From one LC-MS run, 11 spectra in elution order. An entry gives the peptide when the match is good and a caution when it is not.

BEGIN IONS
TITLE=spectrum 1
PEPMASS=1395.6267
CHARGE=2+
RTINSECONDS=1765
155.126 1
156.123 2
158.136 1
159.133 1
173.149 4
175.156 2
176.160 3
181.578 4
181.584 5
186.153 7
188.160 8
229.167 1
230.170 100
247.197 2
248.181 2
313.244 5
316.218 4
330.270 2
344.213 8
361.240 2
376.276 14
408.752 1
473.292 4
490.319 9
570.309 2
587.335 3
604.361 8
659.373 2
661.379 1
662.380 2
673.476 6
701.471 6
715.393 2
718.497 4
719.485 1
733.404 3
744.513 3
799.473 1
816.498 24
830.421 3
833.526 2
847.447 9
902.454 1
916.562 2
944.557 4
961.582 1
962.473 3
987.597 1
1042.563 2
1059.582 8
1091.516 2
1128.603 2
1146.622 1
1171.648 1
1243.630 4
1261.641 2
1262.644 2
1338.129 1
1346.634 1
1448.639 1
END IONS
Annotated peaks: [(230.170, "intact tag"), (816.498, "b3"), (376.276, "y1"), (847.447, "y5"), (490.319, "y2"), (344.213, "b1"), (604.361, "y3"), (1059.582, "b5"), (673.476, "a2"), (701.471, "b2"), (316.218, "a1"), (1243.630, "b7-98"), (944.557, "b4"), (473.292, "y2-17"), (733.404, "y4"), (830.421, "y5-17"), (587.335, "y3-17"), (962.473, "y6"), (1091.516, "y7"), (916.562, "a4"), (1128.603, "b6-98"), (715.393, "y4-18"), (1042.563, "b5-17"), (799.473, "b3-17"), (1448.639, "y10")]
Sequence: [TMT6plex]-NK[TMT6plex]DQDS[Phospho]DNNEEDNENNK[TMT6plex] picked at isotope +1, high, 99%
Precursor neutral mass: 2789.239 Da (M+1 peak)

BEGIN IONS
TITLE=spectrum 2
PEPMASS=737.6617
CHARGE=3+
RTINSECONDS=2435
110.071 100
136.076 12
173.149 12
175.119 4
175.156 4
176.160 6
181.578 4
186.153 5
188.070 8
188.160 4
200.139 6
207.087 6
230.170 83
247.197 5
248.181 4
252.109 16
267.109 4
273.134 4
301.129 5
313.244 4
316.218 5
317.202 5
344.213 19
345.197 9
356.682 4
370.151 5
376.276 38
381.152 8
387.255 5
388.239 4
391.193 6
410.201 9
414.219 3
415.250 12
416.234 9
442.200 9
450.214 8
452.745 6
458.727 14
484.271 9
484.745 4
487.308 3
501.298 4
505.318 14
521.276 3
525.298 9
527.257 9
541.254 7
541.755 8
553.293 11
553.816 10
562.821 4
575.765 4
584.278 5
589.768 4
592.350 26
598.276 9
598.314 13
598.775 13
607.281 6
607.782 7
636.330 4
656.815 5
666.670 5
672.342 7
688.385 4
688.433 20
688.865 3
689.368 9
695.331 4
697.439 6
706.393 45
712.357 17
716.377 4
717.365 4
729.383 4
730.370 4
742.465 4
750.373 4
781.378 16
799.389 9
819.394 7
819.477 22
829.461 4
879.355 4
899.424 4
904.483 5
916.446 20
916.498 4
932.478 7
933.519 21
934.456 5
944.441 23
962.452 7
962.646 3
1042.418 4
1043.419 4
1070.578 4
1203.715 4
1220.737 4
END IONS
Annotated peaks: [(110.071, "Imm-H"), (230.170, "intact tag"), (706.393, "y4"), (376.276, "y1"), (592.350, "y3"), (819.477, "y5"), (933.519, "y6"), (344.213, "b1"), (712.357, "b5-98"), (252.109, "internal HN"), (505.318, "y2"), (598.314, "b4-98"), (415.250, "b2"), (136.076, "Imm-Y"), (799.389, "b6-98"), (484.271, "b3-98"), (689.368, "y4-17"), (387.255, "a2"), (316.218, "a1"), (688.385, "y4-18"), (916.498, "y6-17"), (879.355, "b6-18"), (1043.419, "b7-98 isotope"), (1042.418, "b7-98"), (1070.578, "y7"), (487.308, "y2-18")]
Sequence: [TMT6plex]-NAS[Phospho]NNSY[Phospho]HNINSEK[TMT6plex] picked at isotope +1, medium, 65% or [TMT6plex]-NAS[Phospho]NNS[Phospho]YHNINSEK[TMT6plex] picked at isotope +1, very low, 30%
The doubt is over which residue is modified.
Precursor neutral mass: 2209.963 Da (M+1 peak)

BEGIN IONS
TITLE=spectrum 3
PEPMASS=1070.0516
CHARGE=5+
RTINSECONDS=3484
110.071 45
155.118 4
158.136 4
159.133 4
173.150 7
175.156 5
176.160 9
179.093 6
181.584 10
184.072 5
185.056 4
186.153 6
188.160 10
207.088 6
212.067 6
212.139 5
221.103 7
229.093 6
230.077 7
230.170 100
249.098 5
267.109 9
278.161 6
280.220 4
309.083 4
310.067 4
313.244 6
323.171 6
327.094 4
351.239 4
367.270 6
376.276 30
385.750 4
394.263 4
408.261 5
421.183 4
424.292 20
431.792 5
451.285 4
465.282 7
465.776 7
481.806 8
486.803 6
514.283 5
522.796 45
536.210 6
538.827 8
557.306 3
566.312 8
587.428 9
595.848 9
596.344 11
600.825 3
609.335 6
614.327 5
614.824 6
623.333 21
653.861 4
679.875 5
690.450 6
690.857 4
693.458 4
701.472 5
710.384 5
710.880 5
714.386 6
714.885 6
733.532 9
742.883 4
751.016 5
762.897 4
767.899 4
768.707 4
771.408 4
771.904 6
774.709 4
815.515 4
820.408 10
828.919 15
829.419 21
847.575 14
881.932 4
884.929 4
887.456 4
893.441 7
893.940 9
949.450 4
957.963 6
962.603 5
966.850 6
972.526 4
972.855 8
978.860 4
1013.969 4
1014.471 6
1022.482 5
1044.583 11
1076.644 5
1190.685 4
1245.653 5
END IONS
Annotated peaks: [(230.170, "intact tag"), (522.796, "b5^2"), (110.071, "Imm-H"), (376.276, "y1"), (829.419, "b11-98^2 isotope"), (623.333, "b7^2"), (424.292, "y3^2"), (828.919, "b11-98^2"), (847.575, "y3"), (1044.583, "b5"), (596.344, "y6^2 isotope"), (733.532, "y2"), (587.428, "b1"), (267.109, "internal EH"), (893.940, "b12-98^2 isotope"), (595.848, "y6^2"), (481.806, "y4^2"), (538.827, "y5^2"), (566.312, "b6^2"), (893.441, "b12-98^2"), (230.077, "internal ND"), (465.282, "b4^2"), (957.963, "b13-98^2"), (714.885, "b9-98^2 isotope"), (614.824, "b7-17^2"), (771.904, "b10-98^2 isotope"), (714.386, "b9-98^2"), (229.093, "internal NN"), (367.270, "y2^2"), (701.472, "b2"), (679.875, "b8^2"), (1022.482, "b14-98^2"), (408.261, "b3^2"), (514.283, "b5-17^2"), (614.327, "b7-18^2"), (962.603, "y4"), (1245.653, "b7"), (710.880, "y8^2 isotope"), (710.384, "y8^2"), (249.098, "internal EH-18"), (1076.644, "y5"), (351.239, "b2^2"), (771.408, "b10-98^2"), (881.932, "y11^2"), (1190.685, "y6"), (815.515, "b3"), (557.306, "b6-18^2")]
Sequence: [TMT6plex]-K[TMT6plex]NNNDSNLS[Phospho]NDEEEHS[Phospho]VDDEGS[Phospho]INNDNDNNDNNDNK[TMT6plex]K[TMT6plex], high, 98%
Precursor neutral mass: 5345.222 Da

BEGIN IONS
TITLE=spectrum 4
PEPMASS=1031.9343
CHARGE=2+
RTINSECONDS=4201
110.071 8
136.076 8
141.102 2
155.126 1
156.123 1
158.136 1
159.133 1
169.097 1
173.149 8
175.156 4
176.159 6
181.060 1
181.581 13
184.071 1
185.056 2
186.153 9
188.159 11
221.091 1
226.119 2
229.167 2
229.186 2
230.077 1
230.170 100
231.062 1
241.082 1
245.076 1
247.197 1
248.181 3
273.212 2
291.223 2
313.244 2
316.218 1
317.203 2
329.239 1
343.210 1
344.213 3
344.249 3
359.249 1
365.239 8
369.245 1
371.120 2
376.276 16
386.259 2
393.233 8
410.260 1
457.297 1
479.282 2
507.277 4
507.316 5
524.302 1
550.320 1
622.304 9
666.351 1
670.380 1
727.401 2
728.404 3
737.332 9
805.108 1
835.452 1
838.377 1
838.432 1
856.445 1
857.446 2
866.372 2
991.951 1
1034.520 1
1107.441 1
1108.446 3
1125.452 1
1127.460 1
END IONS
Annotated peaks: [(230.170, "intact tag"), (376.276, "y1"), (737.332, "b4"), (622.304, "b3"), (393.233, "b1"), (365.239, "a1"), (136.076, "Imm-Y"), (507.316, "y2"), (507.277, "b2"), (1108.446, "b8-98 isotope"), (728.404, "y4 isotope"), (857.446, "y5 isotope"), (479.282, "a2"), (727.401, "y4"), (866.372, "b5"), (838.377, "a5"), (670.380, "y3"), (1107.441, "b8-98"), (838.432, "y5-18"), (359.249, "y1-17"), (856.445, "y5")]
Sequence: [TMT6plex]-YNDDEGS[Phospho]DEGYMK[TMT6plex] picked at isotope +2, high, 99%
Precursor neutral mass: 2061.854 Da (M+2 peak)

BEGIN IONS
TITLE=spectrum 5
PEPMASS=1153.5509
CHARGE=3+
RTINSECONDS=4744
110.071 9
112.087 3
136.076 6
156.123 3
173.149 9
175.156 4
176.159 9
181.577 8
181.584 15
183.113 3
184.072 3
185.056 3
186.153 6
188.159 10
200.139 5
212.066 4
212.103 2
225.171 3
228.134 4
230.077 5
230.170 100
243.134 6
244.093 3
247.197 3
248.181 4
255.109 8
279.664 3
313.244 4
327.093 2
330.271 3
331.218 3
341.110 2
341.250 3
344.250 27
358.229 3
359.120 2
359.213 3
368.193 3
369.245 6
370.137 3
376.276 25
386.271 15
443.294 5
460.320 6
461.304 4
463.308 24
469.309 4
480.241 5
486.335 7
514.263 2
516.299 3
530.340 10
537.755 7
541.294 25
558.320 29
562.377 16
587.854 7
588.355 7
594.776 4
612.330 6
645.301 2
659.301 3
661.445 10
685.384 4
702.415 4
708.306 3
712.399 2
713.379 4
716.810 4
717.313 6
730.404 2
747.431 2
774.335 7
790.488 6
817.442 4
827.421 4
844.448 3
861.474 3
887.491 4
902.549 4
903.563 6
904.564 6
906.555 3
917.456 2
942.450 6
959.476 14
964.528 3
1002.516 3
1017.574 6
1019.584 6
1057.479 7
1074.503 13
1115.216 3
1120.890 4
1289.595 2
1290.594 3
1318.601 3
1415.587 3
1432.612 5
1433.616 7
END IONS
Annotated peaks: [(230.170, "intact tag"), (558.320, "b3"), (541.294, "b3-17"), (376.276, "y1"), (463.308, "y2"), (562.377, "y3"), (386.271, "b1"), (959.476, "b7"), (1074.503, "b8"), (530.340, "y7^2"), (661.445, "y4"), (588.355, "y8^2 isotope"), (537.755, "b8^2"), (587.854, "y8^2"), (1057.479, "b8-17"), (1433.616, "b11 isotope"), (612.330, "b4-17"), (942.450, "b7-17"), (904.564, "y6 isotope"), (717.313, "b11^2 isotope"), (790.488, "y5"), (903.563, "y6"), (480.241, "b7^2"), (1432.612, "b11"), (443.294, "b2"), (716.810, "b11^2"), (594.776, "b9^2"), (702.415, "a5"), (827.421, "b6-17"), (713.379, "b5-17"), (1415.587, "b11-17"), (844.448, "b6"), (112.087, "Imm-R-17"), (279.664, "b3^2"), (659.301, "b10^2"), (244.093, "internal GDA"), (359.120, "internal DNE"), (730.404, "b5"), (514.263, "internal DRLE"), (712.399, "b5-18"), (341.110, "internal DNE-18")]
Sequence: [TMT6plex]-RGDATNDDNEDNIINS[Phospho]NDDRLEVVSK[TMT6plex] picked at isotope +2, fairly high, 90%
Precursor neutral mass: 3457.631 Da (M+2 peak)

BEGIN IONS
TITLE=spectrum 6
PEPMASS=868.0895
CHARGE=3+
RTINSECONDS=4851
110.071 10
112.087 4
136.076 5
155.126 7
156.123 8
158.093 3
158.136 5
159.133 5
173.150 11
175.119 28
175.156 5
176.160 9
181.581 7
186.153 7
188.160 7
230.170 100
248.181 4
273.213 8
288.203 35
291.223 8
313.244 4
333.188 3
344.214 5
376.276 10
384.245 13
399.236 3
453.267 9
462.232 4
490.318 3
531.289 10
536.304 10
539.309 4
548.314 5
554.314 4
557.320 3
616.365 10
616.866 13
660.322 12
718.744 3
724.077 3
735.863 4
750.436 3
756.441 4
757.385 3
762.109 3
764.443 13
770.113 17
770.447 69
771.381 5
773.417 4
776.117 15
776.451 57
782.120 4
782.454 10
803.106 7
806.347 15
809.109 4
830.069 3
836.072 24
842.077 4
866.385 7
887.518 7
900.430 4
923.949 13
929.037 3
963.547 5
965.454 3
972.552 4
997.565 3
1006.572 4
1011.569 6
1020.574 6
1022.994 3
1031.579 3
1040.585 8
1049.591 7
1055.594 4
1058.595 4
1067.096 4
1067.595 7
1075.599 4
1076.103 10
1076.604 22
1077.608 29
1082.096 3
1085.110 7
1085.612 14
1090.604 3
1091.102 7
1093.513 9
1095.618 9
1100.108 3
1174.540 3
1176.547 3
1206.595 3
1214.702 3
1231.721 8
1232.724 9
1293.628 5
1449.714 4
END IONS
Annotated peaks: [(230.170, "intact tag"), (288.203, "y2"), (175.119, "y1"), (384.245, "b2"), (616.866, "y8^2 isotope"), (531.289, "y4"), (616.365, "y8^2"), (1093.513, "b12^2"), (1232.724, "y8 isotope"), (453.267, "b3-98"), (1231.721, "y8"), (773.417, "y6"), (112.087, "Imm-R-17"), (158.093, "y1-17"), (757.385, "y10^2"), (1214.702, "y8-17"), (399.236, "y3-18")]
Sequence: [TMT6plex]-PGS[Phospho]T[Phospho]K[TMT6plex]S[Phospho]DTK[TMT6plex]LENEIR, fairly high, 95%
Precursor neutral mass: 2601.247 Da

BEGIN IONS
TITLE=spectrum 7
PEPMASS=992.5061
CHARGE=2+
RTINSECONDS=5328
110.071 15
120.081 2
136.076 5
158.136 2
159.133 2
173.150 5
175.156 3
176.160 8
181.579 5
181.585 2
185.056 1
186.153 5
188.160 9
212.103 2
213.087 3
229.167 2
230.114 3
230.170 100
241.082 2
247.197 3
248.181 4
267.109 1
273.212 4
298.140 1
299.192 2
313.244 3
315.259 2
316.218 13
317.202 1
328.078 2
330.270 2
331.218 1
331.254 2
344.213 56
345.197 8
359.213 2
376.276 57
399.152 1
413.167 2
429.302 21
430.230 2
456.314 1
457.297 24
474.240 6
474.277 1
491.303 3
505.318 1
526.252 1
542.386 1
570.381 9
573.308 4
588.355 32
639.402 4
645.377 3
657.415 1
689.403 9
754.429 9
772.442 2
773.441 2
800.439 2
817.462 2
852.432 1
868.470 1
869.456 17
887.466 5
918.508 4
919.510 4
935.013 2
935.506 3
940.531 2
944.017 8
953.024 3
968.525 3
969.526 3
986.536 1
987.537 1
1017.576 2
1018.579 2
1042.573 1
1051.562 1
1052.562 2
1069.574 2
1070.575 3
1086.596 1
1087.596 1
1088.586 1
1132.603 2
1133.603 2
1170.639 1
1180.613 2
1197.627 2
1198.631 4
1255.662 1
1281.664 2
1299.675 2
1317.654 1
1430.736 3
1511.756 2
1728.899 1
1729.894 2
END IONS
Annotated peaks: [(230.170, "intact tag"), (376.276, "y1"), (344.213, "b1"), (588.355, "y3"), (457.297, "b2"), (429.302, "a2"), (869.456, "b6-98"), (316.218, "a1"), (570.381, "b3"), (689.403, "y4"), (754.429, "b5-98"), (639.402, "b4-98"), (919.510, "y6 isotope"), (918.508, "y6"), (969.526, "b7-98 isotope"), (491.303, "y2"), (968.525, "b7-98"), (230.114, "internal TQ"), (213.087, "internal PD"), (430.230, "internal VTQT"), (800.439, "y5-17"), (1133.603, "y8 isotope"), (1197.627, "b9-98"), (212.103, "internal TQ-18"), (1017.576, "y7"), (817.462, "y5"), (1069.574, "b8-98"), (1132.603, "y8"), (474.277, "y2-17"), (542.386, "a3")]
Sequence: [TMT6plex]-NILS[Phospho]N[Deamidated]DVTQTPDK[TMT6plex], fairly high, 90%
Precursor neutral mass: 1982.998 Da

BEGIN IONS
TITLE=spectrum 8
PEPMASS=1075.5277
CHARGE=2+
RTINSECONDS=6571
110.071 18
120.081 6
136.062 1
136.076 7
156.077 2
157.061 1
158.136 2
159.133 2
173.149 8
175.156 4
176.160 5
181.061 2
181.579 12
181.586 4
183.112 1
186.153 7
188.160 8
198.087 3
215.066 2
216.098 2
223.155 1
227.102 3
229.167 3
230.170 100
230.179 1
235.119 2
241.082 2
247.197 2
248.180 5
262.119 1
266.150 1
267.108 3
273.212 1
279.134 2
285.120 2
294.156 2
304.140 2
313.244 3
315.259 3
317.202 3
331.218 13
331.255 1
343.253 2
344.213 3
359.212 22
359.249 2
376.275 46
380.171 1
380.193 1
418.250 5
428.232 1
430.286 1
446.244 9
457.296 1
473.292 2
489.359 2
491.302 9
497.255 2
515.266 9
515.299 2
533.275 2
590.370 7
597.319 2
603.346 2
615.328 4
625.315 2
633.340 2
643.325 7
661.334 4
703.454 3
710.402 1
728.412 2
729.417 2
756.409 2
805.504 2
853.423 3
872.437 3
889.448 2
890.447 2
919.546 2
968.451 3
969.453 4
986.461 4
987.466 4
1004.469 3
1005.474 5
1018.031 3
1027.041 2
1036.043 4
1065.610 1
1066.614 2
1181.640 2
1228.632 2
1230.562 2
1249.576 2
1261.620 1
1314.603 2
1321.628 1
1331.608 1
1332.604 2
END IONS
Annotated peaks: [(230.170, "intact tag"), (376.275, "y1"), (359.212, "b1"), (331.218, "a1"), (515.266, "b3-18"), (491.302, "y2"), (446.244, "b2"), (643.325, "b4-18"), (590.370, "y3"), (120.081, "Imm-F"), (418.250, "a2"), (1005.474, "b7 isotope"), (661.334, "b4"), (987.466, "b7-18 isotope"), (986.461, "b7-18"), (1004.469, "b7"), (703.454, "y4"), (756.409, "b5-18"), (633.340, "a4"), (359.249, "y1-17"), (890.447, "b6 isotope"), (889.448, "b6"), (533.275, "b3"), (473.292, "y2-18"), (428.232, "b2-18")]
Sequence: [TMT6plex]-ESSQIDDFNT[Phospho]IVDK[TMT6plex] picked at isotope +1, high, 99%
Precursor neutral mass: 2149.041 Da (M+1 peak)

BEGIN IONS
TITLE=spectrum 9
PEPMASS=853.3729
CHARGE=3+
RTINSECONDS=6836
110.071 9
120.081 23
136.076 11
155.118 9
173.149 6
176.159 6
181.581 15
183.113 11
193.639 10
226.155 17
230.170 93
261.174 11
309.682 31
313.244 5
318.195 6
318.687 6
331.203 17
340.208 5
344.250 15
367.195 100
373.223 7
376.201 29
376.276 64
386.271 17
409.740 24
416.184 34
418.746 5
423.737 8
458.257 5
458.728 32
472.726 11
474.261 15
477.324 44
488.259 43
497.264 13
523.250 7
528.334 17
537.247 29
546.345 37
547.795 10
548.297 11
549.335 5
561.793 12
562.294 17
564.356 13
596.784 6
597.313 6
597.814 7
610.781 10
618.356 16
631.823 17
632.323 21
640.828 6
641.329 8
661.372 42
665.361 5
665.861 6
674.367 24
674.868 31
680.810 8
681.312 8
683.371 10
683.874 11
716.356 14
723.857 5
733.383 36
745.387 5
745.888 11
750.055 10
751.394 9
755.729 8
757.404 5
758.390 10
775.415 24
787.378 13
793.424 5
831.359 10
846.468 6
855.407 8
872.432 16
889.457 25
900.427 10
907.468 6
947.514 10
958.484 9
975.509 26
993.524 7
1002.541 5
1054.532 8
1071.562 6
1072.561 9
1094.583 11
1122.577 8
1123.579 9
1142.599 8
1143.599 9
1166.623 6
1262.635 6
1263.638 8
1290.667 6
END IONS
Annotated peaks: no ion series assigned
Sequence: unassigned
Precursor neutral mass: 2557.097 Da

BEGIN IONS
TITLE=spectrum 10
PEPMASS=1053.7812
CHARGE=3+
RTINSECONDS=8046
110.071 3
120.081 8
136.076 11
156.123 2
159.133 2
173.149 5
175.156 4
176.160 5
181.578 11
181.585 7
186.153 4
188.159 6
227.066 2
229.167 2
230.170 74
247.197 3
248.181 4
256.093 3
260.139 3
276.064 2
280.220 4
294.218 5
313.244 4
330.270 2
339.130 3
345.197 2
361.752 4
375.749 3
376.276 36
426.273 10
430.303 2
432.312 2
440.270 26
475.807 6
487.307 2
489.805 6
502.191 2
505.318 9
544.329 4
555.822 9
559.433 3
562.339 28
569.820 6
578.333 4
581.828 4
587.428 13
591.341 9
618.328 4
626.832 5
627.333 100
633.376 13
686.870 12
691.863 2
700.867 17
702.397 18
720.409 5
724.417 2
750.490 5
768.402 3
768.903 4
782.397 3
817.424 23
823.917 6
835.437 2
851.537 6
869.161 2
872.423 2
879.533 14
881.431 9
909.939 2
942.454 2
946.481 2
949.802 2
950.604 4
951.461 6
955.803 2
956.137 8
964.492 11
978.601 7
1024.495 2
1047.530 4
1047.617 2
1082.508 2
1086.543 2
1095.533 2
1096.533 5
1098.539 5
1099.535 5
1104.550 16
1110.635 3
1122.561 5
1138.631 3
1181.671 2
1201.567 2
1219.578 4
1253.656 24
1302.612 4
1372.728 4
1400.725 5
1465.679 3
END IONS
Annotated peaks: no ion series assigned
Sequence: none found
Precursor neutral mass: 3158.322 Da

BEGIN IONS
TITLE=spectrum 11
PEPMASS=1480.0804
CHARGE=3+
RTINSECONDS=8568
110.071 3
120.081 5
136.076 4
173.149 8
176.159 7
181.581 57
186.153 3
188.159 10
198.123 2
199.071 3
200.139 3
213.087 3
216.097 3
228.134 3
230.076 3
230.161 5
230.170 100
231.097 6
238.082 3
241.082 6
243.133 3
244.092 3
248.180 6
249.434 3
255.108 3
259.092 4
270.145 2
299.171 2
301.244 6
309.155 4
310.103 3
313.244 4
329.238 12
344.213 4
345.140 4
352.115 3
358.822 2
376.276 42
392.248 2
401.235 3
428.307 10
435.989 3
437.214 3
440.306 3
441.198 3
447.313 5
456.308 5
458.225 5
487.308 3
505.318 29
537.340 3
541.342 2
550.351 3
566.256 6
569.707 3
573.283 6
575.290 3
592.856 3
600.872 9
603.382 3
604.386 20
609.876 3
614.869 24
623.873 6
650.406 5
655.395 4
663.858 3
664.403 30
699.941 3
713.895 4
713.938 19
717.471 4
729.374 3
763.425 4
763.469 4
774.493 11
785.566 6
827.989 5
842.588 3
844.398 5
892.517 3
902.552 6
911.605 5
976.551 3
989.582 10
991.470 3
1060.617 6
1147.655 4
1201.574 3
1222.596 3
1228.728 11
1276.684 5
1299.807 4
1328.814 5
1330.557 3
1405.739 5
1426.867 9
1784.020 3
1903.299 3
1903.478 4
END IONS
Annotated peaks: [(230.170, "intact tag"), (376.276, "y1"), (664.403, "b9-98^2"), (505.318, "y2"), (614.869, "b8-98^2"), (604.386, "y3"), (713.938, "b10-98^2"), (329.238, "b1"), (1228.728, "b8-98"), (774.493, "y5"), (989.582, "y7"), (428.307, "b2"), (1426.867, "b10-98"), (241.082, "internal EE-18"), (301.244, "a1"), (785.566, "b3"), (231.097, "internal TE"), (902.552, "y6"), (1060.617, "y8"), (456.308, "b5-98^2"), (458.225, "internal TENL"), (827.989, "b12-98^2"), (1276.684, "y10"), (1405.739, "y11"), (911.605, "b5-98"), (717.471, "y4"), (1147.655, "y9"), (763.469, "b11-98^2"), (345.140, "internal TEN"), (259.092, "internal EE"), (487.308, "y2-18"), (663.858, "b8^2"), (213.087, "internal TE-18"), (1784.020, "b13-98"), (842.588, "b4"), (892.517, "b13-98^2"), (550.351, "b7-98^2"), (243.133, "internal LE"), (216.097, "internal SQ"), (200.139, "internal NL-28"), (228.134, "internal NL"), (244.092, "internal EN"), (299.171, "internal QGI")]
Sequence: [TMT6plex]-VVK[TMT6plex]GS[Phospho]STEVVVEEQGS[Phospho]VTENLLEEESASQGIVEK[TMT6plex] picked at isotope +1, low, 50% or [TMT6plex]-VVK[TMT6plex]GS[Phospho]STEVVVEEQGSVT[Phospho]ENLLEEESASQGIVEK[TMT6plex] picked at isotope +1, very low, 35%
The doubt is over which residue is modified.
Precursor neutral mass: 4437.219 Da (M+1 peak)

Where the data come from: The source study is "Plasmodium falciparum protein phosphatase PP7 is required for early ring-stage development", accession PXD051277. The sample was taken from Plasmodium falciparum 3D7. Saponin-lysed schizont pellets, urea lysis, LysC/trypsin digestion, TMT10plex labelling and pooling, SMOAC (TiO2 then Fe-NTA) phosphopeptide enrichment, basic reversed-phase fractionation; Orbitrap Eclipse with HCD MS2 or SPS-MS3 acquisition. Conditions of this sample: strain: 3D7 DiCre PP7-HA:loxP; material: schizonts (saponin-lysed parasite pellet); medium: RPMI 1640 with Albumax II in human erythrocytes; extract: SMOAC phosphopeptide enrichment, basic reversed-phase fractionation; tmt channels: vehicle (DMSO) vs rapamycin-induced PP7 disruption, 5 each; fraction: fraction 4. Digestion: trypsin. The mass spectrometer used was Orbitrap Eclipse, with HCD as the fragmentation method.